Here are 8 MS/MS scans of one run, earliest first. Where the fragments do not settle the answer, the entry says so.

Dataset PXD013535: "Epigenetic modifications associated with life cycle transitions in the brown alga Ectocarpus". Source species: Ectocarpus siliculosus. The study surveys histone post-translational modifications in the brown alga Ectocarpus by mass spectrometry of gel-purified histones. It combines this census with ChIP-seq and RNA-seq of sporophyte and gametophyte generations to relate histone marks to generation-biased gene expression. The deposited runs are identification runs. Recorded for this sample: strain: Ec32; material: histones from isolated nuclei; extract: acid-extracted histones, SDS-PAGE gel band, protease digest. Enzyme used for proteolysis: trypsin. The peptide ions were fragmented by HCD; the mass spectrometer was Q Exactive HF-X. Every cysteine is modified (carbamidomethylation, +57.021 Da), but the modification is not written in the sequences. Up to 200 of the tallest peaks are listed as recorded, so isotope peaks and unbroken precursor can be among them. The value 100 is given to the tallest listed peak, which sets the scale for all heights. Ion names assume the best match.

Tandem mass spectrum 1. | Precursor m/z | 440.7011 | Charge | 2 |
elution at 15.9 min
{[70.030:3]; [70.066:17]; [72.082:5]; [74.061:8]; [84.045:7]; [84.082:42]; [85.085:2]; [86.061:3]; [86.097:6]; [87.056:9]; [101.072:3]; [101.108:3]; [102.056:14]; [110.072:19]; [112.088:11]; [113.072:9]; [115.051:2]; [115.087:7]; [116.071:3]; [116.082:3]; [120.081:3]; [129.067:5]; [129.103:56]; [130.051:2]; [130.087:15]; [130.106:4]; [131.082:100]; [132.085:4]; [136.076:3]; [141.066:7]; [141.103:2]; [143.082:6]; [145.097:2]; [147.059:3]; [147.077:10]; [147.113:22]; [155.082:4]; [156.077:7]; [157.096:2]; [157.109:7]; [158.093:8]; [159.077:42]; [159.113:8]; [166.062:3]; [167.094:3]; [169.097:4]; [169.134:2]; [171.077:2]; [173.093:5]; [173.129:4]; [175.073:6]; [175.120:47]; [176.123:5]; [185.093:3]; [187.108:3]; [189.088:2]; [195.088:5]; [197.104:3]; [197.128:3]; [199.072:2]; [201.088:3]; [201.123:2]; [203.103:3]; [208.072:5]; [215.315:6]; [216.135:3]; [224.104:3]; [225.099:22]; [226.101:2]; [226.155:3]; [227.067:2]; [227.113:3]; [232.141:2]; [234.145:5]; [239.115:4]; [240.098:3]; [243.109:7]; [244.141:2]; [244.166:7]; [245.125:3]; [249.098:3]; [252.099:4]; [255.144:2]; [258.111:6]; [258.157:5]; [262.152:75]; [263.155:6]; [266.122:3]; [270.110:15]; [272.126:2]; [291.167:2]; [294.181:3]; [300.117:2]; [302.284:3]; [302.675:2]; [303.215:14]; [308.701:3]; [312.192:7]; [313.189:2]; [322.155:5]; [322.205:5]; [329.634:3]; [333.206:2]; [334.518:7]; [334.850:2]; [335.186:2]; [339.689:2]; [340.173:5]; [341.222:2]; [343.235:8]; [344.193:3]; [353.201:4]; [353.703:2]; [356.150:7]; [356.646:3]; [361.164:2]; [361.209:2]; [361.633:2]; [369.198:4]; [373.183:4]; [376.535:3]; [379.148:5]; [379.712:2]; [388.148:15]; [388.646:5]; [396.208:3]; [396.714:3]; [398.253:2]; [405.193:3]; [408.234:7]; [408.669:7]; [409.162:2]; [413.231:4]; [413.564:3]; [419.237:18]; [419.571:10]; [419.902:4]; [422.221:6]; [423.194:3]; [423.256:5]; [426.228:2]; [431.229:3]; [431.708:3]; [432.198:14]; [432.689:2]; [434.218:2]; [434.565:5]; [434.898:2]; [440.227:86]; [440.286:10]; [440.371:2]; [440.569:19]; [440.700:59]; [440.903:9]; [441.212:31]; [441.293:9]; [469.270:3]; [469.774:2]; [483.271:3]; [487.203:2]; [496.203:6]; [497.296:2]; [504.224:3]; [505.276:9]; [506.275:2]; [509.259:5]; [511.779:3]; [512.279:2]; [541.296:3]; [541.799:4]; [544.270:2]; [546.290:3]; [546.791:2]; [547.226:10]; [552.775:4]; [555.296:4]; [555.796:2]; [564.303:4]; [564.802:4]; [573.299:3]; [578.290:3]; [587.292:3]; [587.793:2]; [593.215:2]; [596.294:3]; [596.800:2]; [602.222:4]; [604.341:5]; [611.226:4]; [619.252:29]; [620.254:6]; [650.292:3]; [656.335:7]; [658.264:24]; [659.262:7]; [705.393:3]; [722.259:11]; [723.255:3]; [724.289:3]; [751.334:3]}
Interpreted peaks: 175.120 y1 +R | 262.152 y2 +S | 724.289 y6 | 244.141 b2 +RS | 373.183 b3 +E | 504.224 b4 +M | 619.252 b5 +D | 157.109 y1-H2O | 158.093 y1-NH3 | 245.125 y2-NH3 | 227.113 b2-NH3 | 487.203 b4-NH3 | 602.222 b5-NH3 | 440.700 p^2 | 84.045 imm. E-H2O | 102.056 imm. E | 112.088 imm. R-NH3 | 176.123 y1+i | 263.155 y2+i | 620.254 b5+i
Match: RSEMDSR (0.25)
Measured neutral mass: 879.388 Da

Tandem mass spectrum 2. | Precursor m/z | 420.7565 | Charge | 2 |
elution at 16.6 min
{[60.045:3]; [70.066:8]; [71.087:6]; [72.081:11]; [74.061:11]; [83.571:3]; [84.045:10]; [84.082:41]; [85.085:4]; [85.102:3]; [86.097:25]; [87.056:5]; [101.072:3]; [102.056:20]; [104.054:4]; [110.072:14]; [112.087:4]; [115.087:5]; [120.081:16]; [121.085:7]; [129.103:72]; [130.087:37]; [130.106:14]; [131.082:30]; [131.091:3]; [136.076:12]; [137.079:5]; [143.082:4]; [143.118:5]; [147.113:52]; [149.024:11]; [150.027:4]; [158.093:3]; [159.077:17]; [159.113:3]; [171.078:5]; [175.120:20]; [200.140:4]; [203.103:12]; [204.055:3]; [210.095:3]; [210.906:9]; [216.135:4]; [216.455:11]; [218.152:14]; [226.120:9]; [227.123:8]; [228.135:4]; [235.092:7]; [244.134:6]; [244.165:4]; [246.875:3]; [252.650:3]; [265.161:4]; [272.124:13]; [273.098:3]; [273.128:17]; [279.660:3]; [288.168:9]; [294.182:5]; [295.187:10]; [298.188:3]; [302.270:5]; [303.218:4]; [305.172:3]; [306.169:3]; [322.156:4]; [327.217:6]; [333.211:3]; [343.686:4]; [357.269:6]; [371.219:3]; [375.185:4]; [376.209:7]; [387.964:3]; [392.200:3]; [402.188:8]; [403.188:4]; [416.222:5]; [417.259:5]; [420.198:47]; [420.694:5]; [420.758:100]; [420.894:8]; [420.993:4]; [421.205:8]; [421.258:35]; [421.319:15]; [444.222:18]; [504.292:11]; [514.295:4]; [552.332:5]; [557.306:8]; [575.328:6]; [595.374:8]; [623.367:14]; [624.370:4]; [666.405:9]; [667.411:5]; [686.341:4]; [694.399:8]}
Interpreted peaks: 147.113 y1 +K | 218.152 y2 +A | 514.295 y6 | 371.219 y8^2 +AR | 327.217 b3 +VAR | 552.332 b6 +PAG | 623.367 b7 +A | 694.399 b8 +A | 129.103 y1-H2O | 130.087 y1-NH3 | 200.140 y2-H2O | 143.118 a2 | 595.374 a7 | 666.405 a8 | 420.758 p^2 | 226.120 internal-PAG | 70.066 imm. P | 72.081 imm. V | 84.082 imm. K-NH3 | 112.087 imm. R-NH3 | 85.085 imm. K-NH3+i | 130.106 y1-H2O+i | 131.091 y1-NH3+i | 624.370 b7+i | 667.411 a8+i
Match: VARPAGAAK (0.60)
Measured neutral mass: 839.498 Da
Likely also present: TRGEIEASNKR, charge 3, m/z 420.89; its peaks: 175.120 y1 | 303.218 y2 | 417.259 y3 | 444.222 b4 | 504.292 y4 | 557.306 b5 | 575.328 y5

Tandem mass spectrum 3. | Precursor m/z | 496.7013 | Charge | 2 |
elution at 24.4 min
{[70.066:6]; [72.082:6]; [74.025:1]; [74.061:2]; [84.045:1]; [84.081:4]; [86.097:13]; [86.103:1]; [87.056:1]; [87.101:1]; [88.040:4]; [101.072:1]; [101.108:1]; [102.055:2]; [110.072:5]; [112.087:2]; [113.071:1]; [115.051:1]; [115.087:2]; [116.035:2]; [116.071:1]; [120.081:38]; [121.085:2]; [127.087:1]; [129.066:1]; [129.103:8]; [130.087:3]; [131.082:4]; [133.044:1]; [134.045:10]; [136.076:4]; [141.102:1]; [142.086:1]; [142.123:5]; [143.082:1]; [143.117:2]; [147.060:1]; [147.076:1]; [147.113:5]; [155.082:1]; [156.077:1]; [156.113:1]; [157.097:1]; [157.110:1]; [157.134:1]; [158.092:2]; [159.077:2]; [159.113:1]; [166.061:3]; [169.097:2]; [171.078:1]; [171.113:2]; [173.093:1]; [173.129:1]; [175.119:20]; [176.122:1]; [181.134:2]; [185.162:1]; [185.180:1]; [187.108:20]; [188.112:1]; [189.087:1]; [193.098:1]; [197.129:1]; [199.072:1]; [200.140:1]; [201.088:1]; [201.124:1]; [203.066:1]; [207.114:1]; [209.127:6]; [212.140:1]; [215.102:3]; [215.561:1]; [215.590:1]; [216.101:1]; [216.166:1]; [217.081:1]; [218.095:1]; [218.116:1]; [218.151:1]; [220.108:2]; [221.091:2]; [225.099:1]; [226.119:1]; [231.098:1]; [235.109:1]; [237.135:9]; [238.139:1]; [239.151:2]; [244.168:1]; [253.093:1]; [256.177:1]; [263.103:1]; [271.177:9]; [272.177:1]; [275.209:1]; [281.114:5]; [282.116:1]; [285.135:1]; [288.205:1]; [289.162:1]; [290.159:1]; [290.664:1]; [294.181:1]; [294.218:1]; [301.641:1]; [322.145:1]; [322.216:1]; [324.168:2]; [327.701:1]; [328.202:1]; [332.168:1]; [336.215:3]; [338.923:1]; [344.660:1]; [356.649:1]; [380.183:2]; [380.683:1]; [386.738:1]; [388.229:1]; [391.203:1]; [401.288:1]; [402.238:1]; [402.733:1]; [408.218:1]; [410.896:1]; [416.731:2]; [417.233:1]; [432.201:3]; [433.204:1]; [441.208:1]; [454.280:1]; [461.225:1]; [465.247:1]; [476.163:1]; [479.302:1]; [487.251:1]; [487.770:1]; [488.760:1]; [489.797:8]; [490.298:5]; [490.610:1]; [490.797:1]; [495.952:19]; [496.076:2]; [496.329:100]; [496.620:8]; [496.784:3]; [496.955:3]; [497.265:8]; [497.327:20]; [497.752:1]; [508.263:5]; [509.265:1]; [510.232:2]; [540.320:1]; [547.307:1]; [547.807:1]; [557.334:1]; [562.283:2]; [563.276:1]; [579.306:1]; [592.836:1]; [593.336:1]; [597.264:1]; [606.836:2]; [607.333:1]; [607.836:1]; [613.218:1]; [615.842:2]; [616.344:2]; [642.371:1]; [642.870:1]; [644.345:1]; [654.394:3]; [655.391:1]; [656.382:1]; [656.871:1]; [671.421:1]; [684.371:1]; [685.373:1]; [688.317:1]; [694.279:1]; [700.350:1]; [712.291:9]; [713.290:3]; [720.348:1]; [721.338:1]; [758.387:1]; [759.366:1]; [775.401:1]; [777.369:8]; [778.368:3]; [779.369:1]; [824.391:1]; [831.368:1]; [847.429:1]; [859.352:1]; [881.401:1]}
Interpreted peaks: none
Match: unknown
Measured neutral mass: 991.388 Da

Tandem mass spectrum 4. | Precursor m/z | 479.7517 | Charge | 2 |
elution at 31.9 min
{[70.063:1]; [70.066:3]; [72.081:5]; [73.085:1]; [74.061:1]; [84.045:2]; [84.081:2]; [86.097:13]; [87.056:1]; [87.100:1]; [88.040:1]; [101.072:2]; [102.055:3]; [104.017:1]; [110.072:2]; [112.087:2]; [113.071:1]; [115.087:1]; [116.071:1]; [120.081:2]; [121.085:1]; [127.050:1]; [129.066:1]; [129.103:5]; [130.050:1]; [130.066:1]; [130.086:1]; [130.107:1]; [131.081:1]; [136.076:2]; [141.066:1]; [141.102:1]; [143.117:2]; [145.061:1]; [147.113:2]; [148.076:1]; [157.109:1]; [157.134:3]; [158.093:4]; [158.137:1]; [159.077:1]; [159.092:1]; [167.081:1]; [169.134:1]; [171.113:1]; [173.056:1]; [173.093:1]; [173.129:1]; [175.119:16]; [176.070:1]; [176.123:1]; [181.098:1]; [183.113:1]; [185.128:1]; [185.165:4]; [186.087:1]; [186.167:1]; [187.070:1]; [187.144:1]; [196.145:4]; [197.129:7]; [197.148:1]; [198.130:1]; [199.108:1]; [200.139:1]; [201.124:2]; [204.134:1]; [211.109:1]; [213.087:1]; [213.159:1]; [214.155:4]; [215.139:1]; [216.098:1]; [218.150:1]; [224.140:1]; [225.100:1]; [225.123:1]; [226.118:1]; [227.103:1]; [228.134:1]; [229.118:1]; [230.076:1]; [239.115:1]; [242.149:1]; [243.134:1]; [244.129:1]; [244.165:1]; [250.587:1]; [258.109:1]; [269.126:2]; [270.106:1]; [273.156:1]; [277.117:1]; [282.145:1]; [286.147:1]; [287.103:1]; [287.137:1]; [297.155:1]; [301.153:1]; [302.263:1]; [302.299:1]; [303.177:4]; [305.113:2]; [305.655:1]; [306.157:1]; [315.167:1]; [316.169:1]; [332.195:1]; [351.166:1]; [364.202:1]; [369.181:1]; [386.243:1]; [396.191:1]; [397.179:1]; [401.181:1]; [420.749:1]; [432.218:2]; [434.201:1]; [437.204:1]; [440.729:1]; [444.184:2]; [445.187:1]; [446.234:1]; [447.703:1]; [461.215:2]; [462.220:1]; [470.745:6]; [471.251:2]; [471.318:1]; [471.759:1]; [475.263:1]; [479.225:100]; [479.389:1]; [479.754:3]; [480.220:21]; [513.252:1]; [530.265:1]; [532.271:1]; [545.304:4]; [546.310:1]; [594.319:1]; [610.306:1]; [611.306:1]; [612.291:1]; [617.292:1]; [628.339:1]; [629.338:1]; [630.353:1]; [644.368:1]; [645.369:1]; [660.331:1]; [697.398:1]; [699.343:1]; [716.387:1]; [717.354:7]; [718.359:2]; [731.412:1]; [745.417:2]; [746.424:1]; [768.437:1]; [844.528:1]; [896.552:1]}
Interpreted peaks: 175.119 y1 +R | 303.177 y2 +Q | 432.218 y3 +E | 545.304 y4 +L | 273.156 y4^2 | 660.331 y5 +D | 717.354 y6 +G | 242.149 b2 +QI | 157.109 y1-H2O | 158.093 y1-NH3 | 699.343 y6-H2O | 224.140 b2-H2O | 225.123 b2-NH3 | 282.145 b3-NH3 | 396.191 b4-H2O | 101.072 a1 | 214.155 a2 | 470.745 p-H2O^2 | 479.754 p^2 | 84.045 imm. E-H2O | 86.097 imm. L/I | 88.040 imm. D | 102.055 imm. E | 112.087 imm. R-NH3 | 87.100 imm. L/I+i | 176.123 y1+i | 471.251 p-H2O^2+i | 546.310 y4+i | 718.359 y6+i
Match: QIGDLEQR (0.95)
Cleavages seen: 6 of 7
Measured neutral mass: 957.489 Da

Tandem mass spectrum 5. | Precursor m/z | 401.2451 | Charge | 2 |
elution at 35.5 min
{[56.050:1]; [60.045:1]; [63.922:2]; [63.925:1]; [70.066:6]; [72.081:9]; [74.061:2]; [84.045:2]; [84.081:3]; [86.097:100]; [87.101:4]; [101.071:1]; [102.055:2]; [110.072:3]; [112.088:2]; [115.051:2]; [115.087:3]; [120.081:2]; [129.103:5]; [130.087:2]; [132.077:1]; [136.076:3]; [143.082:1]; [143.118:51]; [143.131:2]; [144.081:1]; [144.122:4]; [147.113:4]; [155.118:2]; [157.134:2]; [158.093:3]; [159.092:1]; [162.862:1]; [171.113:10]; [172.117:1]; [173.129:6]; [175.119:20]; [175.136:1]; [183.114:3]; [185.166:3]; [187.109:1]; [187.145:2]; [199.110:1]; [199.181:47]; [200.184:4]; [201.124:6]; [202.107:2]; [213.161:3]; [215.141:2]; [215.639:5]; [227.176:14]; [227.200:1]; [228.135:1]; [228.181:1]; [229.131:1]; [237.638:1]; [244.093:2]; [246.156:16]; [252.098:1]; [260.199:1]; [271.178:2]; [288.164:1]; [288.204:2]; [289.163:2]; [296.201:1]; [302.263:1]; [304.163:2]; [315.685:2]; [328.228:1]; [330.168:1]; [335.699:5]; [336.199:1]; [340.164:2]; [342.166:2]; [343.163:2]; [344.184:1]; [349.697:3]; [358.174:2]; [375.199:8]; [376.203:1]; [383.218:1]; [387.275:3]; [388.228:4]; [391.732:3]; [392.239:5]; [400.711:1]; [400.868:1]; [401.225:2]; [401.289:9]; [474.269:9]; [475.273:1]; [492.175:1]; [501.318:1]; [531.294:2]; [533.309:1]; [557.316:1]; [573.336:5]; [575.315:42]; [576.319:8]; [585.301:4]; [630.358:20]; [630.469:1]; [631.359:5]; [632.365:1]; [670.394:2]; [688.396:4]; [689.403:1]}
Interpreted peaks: 175.119 y1 +R | 246.156 y2 +A | 375.199 y3 +E | 474.269 y4 +V | 237.638 y4^2 | 575.315 y5 +T | 288.164 y5^2 | 688.396 y6 +L | 227.176 b2 +LL | 158.093 y1-NH3 | 229.131 y2-NH3 | 358.174 y3-NH3 | 670.394 y6-H2O | 335.699 y6-H2O^2 | 199.181 a2 | 392.239 p-H2O^2 | 173.129 internal-TV-CO | 183.114 internal-TV-H2O | 187.145 internal-LT-CO | 201.124 internal-TV | 215.141 internal-LT | 330.168 internal-TVE | 72.081 imm. V | 74.061 imm. T | 84.045 imm. E-H2O | 86.097 imm. L/I | 102.055 imm. E | 112.088 imm. R-NH3 | 87.101 imm. L/I+i | 200.184 a2+i | 228.181 b2+i | 336.199 y6-H2O^2+i | 376.203 y3+i | 475.273 y4+i | 576.319 y5+i | 689.403 y6+i
Match: LLTVEAR (0.95)
Cleavages seen: 6 of 6
Measured neutral mass: 800.476 Da

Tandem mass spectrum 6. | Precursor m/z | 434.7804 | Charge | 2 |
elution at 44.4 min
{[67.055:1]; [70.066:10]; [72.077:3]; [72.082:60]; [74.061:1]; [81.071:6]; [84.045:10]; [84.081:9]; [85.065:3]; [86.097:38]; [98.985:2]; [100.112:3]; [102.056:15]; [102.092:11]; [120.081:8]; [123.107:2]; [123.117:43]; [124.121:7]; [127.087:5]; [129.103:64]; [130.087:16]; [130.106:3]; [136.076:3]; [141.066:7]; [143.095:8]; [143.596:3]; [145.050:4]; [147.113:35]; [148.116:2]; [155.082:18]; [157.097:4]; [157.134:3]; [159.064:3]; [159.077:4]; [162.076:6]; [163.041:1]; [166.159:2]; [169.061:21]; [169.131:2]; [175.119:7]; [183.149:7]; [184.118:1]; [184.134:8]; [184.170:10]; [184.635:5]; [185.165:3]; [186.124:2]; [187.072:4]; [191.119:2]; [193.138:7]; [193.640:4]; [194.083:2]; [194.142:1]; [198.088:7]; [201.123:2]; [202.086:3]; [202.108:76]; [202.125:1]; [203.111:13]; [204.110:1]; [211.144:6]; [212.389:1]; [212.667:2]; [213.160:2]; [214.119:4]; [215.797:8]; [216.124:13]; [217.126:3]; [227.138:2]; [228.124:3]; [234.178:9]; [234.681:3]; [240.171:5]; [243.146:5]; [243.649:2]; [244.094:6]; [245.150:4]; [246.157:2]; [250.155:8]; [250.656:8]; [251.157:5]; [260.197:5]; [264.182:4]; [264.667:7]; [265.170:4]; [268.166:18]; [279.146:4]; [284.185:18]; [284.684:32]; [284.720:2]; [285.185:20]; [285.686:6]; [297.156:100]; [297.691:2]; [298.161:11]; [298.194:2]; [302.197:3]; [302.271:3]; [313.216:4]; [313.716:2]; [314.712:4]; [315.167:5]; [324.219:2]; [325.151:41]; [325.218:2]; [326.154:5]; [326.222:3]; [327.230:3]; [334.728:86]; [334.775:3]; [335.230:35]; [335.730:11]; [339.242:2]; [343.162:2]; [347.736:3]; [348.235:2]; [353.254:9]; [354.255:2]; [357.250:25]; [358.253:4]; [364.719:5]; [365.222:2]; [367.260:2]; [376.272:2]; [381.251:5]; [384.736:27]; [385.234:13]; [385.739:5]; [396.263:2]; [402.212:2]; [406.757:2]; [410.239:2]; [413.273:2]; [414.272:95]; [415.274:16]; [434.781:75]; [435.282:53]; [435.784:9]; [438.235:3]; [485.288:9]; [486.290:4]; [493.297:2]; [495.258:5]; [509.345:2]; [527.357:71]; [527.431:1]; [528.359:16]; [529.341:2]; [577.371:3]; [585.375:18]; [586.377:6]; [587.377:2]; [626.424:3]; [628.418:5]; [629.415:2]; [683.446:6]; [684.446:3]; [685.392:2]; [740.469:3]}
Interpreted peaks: none
Match: not identified
Measured neutral mass: 867.546 Da

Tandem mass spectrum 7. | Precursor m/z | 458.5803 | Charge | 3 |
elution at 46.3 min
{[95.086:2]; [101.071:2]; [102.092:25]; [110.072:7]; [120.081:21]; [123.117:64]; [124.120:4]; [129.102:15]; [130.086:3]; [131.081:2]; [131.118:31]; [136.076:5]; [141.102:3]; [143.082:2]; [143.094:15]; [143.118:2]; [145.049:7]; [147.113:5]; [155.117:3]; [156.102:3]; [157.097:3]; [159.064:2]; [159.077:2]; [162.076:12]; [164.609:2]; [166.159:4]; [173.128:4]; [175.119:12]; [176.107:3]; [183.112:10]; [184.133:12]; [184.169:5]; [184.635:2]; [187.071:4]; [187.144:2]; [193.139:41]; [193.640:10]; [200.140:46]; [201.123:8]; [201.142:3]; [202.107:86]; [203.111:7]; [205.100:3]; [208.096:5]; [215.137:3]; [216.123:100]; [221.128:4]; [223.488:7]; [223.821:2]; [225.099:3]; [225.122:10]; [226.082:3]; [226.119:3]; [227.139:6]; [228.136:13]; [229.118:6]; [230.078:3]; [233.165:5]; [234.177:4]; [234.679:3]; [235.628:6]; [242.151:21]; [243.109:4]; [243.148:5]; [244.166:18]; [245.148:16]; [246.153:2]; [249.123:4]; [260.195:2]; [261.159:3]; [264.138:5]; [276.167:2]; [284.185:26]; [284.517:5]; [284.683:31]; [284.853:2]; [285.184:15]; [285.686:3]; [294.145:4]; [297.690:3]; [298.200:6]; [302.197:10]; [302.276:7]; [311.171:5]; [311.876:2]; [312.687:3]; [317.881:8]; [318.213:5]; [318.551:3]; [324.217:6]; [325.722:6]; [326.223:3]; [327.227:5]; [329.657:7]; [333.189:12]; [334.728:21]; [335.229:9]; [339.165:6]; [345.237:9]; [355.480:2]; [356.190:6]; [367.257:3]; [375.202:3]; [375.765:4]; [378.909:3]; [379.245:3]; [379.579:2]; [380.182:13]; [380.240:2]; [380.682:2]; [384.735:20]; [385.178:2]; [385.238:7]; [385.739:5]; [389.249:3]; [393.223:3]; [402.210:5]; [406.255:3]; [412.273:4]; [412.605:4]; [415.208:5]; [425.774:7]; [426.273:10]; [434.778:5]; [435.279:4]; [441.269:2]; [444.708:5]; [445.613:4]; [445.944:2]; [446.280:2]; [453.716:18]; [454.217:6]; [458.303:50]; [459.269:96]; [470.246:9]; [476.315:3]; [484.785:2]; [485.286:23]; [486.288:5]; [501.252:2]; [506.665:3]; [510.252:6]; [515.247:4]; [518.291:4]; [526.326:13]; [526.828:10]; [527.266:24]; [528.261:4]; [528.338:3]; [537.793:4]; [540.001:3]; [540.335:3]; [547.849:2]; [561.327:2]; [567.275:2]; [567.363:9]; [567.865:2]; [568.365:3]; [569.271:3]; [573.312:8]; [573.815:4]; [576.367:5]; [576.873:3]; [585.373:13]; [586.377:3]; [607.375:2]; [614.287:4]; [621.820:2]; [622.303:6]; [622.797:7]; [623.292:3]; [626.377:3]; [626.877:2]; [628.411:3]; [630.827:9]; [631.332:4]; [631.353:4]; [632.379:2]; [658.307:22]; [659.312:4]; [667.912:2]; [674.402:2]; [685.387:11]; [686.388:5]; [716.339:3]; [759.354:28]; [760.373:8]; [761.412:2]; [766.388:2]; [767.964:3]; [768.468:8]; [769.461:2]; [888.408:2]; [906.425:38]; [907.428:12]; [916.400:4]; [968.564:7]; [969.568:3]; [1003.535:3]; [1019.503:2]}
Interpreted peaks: 175.119 y1 +R | 389.249 y3 +TL | 518.291 y4 +E | 1003.535 y8 | 537.793 y9^2 +A | 573.312 y10^2 +A | 630.827 y11^2 +D | 229.118 b2 +LD | 621.820 y11-H2O^2 | 201.123 a2 | 573.815 y10^2+i | 631.332 y11^2+i
Match: LDAADKELETLR (0.35)
Measured neutral mass: 1372.719 Da
Likely also present: LQNIFTMGHGTR, charge 3, m/z 458.90; its peaks: 242.151 b2 | 276.167 y2 | 333.189 y3 | 356.190 b3 | 470.246 y4 | 527.266 y5 | 658.307 y6 | 759.354 y7 | 906.425 y8 | 1019.503 y9

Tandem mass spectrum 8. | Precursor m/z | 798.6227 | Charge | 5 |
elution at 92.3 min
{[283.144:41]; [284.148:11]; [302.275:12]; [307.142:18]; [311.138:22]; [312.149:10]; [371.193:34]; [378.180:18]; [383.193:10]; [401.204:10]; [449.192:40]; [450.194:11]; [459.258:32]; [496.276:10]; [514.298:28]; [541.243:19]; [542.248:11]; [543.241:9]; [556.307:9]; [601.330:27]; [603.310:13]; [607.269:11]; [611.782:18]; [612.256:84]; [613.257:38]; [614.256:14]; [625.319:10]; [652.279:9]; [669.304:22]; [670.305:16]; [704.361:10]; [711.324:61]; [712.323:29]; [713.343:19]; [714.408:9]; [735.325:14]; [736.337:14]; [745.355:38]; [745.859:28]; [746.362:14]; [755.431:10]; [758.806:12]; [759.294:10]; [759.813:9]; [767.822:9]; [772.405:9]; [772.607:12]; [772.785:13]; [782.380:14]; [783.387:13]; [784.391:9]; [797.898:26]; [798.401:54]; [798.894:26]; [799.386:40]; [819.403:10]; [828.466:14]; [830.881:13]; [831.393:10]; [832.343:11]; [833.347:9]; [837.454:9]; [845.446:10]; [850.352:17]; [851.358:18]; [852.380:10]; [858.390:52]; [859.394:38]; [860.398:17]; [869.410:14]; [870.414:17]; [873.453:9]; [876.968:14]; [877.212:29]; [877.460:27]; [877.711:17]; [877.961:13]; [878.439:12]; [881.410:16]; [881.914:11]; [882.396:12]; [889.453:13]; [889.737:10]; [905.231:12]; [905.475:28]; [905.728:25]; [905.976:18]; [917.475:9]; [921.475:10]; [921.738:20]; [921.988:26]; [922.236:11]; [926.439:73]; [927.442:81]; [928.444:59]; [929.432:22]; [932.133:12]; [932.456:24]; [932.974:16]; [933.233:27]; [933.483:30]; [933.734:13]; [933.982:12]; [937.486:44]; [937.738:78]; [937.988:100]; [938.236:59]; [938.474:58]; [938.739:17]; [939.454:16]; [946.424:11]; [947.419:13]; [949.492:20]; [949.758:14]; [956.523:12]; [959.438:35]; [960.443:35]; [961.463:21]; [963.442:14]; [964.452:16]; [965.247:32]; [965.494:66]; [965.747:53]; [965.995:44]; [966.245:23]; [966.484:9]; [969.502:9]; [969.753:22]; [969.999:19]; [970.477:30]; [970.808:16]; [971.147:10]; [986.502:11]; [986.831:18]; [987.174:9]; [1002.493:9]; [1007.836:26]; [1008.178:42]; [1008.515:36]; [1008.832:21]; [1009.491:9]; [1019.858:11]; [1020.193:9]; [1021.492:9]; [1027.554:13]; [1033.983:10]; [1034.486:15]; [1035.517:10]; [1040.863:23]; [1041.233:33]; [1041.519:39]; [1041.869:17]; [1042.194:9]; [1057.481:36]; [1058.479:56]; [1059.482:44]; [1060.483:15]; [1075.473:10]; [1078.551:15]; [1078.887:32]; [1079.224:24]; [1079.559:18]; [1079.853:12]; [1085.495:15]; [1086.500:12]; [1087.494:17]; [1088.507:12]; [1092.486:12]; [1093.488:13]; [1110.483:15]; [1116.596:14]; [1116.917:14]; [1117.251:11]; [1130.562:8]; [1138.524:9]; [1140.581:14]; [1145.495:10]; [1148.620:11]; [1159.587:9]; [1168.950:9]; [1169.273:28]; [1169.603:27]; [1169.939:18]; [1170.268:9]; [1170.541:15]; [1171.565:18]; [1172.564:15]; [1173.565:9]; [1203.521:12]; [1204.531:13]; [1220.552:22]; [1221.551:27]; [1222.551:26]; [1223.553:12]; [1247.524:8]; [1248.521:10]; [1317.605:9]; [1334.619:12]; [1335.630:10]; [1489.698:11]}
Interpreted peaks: none
Match: unknown
Measured neutral mass: 3988.077 Da
Several fragments fit a peptide of similar m/z: INTDYQDLEQLMGSIQYACK, charge 3, m/z 797.37; its peaks: 307.142 y2 | 378.180 y3 | 541.243 y4 | 607.269 b5 | 669.304 y5 | 850.352 b7 | 926.439 y8 | 963.442 b8 | 1057.481 y9 | 1092.486 b9